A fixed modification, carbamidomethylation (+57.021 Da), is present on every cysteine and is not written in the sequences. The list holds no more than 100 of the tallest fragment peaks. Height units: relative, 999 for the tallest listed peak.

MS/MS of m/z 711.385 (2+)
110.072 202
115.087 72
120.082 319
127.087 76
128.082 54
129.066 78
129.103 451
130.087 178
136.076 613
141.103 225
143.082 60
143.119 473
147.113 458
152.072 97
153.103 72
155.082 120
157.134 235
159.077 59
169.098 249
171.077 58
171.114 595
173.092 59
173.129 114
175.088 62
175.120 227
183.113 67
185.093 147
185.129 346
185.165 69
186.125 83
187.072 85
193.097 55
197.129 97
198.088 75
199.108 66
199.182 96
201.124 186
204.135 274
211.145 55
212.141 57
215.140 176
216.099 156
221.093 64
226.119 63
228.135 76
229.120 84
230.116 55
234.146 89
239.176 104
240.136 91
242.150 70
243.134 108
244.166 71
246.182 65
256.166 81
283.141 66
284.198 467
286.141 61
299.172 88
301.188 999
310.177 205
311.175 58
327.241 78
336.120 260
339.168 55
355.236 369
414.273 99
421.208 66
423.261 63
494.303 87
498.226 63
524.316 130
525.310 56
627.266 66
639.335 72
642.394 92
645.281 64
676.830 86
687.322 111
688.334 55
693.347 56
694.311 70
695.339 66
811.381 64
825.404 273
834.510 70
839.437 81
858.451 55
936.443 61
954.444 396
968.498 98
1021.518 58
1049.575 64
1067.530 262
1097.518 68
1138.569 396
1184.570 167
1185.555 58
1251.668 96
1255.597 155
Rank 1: AVIALEDADTIYK (99%)
Molecular formula: C64H104N14O22; Theoretical neutral mass: 1420.7450 Da; Bond coverage: 10 of 12; Observed mass: 1420.755 Da; Order not shown by the fragments: A1-V2, D7-A8
Labelled peaks:
ion	m/z
y1-18	129.103
y1-17	130.087
imm Y	136.076
a2	143.119
y1	147.113
b2-18	153.103
b2	171.114
b3	284.198
y2	310.177
a4	327.241
b4	355.236
y3	423.261
y4	524.316
y5	639.335
y6-17	693.347
y7	825.404
y8-18	936.443
y8	954.444
y9	1067.530
y10	1138.569

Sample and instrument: The proteins had been digested by trypsin. These are HCD spectra acquired on Q Exactive HF-X.